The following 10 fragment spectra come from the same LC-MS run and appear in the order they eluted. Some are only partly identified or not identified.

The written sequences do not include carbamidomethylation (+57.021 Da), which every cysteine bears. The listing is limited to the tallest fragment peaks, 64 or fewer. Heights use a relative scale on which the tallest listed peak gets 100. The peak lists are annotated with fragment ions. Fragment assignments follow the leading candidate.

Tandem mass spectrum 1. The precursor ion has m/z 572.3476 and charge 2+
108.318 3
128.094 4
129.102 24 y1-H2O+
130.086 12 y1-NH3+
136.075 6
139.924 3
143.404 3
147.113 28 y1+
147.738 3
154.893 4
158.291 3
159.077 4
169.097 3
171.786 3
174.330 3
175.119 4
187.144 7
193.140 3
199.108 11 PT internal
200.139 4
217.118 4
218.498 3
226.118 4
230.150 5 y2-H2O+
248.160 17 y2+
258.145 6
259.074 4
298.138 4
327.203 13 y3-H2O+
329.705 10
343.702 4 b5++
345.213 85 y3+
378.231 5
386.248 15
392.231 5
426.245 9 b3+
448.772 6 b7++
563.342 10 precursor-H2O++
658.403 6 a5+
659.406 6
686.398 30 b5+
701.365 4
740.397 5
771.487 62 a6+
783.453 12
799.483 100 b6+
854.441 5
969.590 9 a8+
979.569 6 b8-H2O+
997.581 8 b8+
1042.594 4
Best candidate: [Delta:H(2)C(2)]-RKDFIIPTK
Confidence in the match: 75%

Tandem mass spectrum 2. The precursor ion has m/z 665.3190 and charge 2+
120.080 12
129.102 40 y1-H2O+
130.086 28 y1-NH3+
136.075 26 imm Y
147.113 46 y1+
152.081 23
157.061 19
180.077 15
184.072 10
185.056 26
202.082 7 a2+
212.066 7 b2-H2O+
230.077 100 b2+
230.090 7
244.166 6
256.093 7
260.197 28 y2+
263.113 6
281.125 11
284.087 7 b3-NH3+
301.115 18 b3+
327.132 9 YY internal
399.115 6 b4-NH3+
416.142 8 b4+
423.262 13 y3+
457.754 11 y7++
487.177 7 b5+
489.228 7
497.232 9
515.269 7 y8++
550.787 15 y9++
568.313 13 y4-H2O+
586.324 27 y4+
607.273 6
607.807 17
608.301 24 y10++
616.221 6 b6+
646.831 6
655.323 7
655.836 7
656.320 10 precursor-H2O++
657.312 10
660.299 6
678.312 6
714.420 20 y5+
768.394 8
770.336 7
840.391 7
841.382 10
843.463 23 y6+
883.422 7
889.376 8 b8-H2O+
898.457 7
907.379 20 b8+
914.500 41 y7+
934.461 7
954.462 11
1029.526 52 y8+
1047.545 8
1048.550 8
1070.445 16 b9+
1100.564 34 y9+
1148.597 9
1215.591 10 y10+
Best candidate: NN[Deamidated]ADAEKYYLK
Confidence in the match: 50%
Alternatives: N[Deamidated]NADAEKYYLK, 50%

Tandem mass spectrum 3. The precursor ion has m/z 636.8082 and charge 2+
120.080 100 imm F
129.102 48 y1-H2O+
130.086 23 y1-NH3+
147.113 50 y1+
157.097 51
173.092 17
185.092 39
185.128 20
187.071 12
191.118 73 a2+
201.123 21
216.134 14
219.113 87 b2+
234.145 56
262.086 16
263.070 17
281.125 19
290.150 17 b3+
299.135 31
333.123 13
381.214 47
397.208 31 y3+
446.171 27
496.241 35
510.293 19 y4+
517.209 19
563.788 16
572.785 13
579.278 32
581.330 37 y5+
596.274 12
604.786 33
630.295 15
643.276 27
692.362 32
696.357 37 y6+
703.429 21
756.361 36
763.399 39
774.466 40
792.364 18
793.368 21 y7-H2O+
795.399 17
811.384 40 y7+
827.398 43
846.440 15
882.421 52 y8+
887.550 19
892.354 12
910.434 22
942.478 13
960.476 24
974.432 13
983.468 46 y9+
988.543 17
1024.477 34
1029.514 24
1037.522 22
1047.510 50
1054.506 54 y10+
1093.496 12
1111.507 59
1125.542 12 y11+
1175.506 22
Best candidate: FAATADN[Deamidated]AISYK
Confidence in the match: 95%

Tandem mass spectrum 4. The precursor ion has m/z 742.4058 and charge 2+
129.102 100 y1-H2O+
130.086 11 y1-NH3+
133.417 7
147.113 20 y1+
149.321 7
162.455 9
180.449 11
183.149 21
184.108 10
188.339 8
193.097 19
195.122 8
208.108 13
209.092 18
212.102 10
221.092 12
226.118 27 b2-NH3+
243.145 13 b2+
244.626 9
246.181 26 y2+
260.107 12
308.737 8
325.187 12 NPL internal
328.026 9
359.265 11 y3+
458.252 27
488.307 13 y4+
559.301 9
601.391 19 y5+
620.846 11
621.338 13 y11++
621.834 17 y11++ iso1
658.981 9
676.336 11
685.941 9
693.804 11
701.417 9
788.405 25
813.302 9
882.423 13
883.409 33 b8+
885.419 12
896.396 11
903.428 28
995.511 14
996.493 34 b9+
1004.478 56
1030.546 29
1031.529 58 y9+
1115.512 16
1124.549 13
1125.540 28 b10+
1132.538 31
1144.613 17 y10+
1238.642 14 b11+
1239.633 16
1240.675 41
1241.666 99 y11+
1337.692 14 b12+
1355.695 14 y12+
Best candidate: KNPLGQ[Deamidated]EDIEIVK
Confidence in the match: 90%

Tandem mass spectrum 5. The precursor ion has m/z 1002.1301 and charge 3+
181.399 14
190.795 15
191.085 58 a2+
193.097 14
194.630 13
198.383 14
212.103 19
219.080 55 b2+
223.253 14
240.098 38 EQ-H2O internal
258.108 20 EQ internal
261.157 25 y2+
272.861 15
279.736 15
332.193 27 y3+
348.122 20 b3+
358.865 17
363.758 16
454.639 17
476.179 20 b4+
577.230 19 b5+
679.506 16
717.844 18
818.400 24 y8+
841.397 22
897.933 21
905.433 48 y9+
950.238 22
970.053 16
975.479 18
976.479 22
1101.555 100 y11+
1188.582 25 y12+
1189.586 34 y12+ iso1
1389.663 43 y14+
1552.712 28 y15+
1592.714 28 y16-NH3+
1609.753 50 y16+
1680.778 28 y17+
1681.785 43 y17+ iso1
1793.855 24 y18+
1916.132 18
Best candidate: SMEQTADNGYILAGYSNSPVSGDKADANK isolated at M+1
Confidence in the match: 95%

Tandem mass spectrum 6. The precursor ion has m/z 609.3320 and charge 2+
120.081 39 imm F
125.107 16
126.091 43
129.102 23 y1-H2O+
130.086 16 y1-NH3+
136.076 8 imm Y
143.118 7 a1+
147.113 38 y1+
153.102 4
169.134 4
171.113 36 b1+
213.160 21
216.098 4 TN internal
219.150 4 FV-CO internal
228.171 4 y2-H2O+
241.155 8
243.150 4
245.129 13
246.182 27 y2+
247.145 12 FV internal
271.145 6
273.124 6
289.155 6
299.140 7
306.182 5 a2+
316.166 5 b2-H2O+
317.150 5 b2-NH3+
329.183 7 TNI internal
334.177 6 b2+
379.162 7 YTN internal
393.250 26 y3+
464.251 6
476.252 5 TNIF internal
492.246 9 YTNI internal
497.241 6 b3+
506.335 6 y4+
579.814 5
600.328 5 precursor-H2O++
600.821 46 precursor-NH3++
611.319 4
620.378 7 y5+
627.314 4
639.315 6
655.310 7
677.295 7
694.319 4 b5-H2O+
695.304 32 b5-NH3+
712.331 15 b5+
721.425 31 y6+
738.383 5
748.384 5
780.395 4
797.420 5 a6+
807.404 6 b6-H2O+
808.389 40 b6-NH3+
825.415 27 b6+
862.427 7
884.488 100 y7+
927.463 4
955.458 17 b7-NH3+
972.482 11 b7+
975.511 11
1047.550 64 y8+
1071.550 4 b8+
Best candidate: [Acetyl]-KYYTNIFVK
Confidence in the match: 90%

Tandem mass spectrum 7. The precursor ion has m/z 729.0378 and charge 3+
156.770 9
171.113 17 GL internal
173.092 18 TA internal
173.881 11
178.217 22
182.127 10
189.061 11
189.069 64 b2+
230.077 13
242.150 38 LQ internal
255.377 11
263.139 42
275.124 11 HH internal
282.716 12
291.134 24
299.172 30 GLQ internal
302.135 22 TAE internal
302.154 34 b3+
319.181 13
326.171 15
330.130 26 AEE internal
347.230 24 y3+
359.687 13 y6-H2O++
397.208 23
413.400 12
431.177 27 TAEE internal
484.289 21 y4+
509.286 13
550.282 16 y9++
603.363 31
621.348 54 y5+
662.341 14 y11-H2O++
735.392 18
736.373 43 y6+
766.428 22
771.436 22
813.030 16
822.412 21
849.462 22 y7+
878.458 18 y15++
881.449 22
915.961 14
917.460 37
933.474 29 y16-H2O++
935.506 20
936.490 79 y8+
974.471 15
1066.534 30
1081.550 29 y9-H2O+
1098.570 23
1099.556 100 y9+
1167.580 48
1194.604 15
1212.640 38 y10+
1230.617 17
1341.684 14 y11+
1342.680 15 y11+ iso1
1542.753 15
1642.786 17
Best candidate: MGLQLTAEEIYSIN[Deamidated]HHSLK
Confidence in the match: 98%

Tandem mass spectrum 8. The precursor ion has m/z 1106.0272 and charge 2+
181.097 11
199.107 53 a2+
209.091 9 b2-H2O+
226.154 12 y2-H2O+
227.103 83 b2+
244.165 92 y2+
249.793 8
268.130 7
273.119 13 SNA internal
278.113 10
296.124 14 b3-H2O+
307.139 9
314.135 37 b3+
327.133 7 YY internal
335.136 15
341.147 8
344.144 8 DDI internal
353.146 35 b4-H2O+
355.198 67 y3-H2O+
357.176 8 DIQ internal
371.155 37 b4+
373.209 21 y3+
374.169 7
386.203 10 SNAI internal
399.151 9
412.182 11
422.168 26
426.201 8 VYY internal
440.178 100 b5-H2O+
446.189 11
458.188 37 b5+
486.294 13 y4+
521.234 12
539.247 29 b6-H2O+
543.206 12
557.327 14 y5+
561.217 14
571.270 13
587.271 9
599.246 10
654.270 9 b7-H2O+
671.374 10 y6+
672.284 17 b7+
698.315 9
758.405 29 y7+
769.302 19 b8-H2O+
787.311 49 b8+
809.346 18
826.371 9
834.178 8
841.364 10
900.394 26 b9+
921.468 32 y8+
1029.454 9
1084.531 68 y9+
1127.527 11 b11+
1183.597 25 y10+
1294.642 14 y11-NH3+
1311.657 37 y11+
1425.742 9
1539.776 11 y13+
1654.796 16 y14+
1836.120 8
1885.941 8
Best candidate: [Delta:H(2)C(2)]-EASGSVDDIQVYYSNAIEPK
Confidence in the match: 90%

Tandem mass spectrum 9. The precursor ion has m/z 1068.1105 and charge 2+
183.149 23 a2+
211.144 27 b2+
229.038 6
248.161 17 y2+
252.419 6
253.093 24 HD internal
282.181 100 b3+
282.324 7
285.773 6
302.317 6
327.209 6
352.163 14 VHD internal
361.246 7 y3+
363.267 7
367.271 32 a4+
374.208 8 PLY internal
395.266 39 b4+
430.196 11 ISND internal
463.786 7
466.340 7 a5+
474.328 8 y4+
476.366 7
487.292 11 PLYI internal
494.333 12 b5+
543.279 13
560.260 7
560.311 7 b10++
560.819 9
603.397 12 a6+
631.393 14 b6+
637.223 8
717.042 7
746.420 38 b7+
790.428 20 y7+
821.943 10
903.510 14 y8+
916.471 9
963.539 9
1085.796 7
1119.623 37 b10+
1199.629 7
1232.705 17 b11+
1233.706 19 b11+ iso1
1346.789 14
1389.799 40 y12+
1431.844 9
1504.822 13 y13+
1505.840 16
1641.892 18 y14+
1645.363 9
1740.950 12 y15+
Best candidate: PLAIVHDPLYIISNDLLTK
Confidence in the match: 99%

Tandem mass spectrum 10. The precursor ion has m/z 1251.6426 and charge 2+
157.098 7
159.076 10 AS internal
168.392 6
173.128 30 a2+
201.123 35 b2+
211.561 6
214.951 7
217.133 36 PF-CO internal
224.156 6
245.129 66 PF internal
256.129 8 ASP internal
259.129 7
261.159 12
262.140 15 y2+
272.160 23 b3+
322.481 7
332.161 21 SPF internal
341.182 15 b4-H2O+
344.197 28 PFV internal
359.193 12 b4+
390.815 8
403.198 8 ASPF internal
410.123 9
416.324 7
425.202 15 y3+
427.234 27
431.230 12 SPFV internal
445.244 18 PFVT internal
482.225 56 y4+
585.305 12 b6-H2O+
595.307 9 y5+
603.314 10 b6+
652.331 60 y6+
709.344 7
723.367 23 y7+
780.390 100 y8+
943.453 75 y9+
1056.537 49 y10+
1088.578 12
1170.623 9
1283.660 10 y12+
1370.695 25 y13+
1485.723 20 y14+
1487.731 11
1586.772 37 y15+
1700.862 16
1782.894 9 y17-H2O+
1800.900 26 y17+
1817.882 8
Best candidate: SLASPFVTLTDSNILYGAGIGYDK
Confidence in the match: 99%

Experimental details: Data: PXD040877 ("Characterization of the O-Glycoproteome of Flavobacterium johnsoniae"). Species of origin: Flavobacterium johnsoniae UW101. The peptides result from digestion with trypsin. Measurements were performed with Orbitrap Fusion Lumos as the instrument.